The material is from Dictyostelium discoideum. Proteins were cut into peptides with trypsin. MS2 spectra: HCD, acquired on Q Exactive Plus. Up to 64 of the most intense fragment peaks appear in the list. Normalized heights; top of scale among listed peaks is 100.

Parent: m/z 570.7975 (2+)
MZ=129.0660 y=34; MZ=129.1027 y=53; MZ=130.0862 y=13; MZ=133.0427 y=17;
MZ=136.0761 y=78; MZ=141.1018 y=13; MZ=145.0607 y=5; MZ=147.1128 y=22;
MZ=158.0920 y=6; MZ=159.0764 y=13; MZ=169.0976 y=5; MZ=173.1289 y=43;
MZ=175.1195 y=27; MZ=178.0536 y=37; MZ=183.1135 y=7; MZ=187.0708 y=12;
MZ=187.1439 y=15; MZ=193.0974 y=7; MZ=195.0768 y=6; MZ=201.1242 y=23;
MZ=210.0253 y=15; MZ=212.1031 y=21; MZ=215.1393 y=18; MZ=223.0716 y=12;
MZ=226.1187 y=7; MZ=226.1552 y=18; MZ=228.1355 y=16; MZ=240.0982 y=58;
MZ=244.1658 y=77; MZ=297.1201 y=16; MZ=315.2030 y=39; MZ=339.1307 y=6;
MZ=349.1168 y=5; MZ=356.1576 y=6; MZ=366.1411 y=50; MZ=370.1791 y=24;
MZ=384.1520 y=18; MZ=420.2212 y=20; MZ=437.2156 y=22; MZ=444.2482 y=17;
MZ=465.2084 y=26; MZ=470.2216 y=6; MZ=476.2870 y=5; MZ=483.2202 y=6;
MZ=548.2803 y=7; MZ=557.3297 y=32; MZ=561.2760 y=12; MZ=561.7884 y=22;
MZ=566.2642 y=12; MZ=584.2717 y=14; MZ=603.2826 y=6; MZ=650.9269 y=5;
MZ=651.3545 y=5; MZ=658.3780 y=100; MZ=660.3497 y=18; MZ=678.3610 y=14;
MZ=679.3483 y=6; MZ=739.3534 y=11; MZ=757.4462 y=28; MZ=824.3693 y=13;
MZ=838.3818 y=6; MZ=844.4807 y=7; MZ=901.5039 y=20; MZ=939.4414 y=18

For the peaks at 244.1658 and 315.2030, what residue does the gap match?
The two peaks differ by 71.0372; this matches alanine (A), residue mass 71.0371.

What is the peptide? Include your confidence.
{"[-17.0265]-QQGSVTLEAPK": "very high"}

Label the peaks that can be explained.
658.38 = y6; 244.17 = y2; 240.10 = b2; 129.10 = y1-H2O; 366.14 = b4-H2O; 173.13 = int. VT-CO; 315.20 = y3; 557.33 = y5; 757.45 = y7; 465.21 = b5-H2O; 201.12 = int. VT; 561.79 = prec-H2O²⁺; 147.11 = y1; 212.10 = a2; 901.50 = y9; 384.15 = b4; 215.14 = int. TL; 226.16 = y2-H2O; 444.25 = y4; 297.12 = b3; 187.14 = int. TL-CO; 584.27 = b6; 130.09 = y1-NH3; 141.10 = int. AP-CO; 223.07 = b2-NH3; 844.48 = y8; 183.11 = int. VT-H2O; 483.22 = b5; 679.35 = b7-H2O; 356.16 = a4; 145.06 = int. GS; 169.10 = int. AP

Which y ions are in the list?
y1, y2, y3, y4, y5, y6, y7, y8 and y9.

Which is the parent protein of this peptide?
Uncharacterized protein DDB_G0288133 (DDB_G0288133, Q54JD4), residues 173 to 183.